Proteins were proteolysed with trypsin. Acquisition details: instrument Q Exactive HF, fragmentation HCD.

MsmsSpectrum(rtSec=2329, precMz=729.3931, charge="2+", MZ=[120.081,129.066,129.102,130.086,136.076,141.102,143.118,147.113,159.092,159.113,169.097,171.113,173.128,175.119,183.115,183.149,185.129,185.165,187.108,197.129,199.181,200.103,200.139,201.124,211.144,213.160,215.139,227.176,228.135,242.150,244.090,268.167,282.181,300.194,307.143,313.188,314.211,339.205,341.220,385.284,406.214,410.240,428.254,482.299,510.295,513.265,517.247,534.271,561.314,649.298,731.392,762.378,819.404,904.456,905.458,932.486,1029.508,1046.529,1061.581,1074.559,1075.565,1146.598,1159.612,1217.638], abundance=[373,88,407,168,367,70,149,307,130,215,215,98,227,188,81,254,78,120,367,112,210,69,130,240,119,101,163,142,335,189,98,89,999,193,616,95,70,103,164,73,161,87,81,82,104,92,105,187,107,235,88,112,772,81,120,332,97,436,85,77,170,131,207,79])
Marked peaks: immonium F (120.081), b2 (129.066), y1 (175.119), b3 (242.150), b4 (313.188), y5 (561.314), y8 (904.456), y10 (1074.559)
What it could be: {"AGIAAGIDIDAFAPR": 0.90}
Modifications: none
Calculated monoisotopic mass: 1456.7674 Da
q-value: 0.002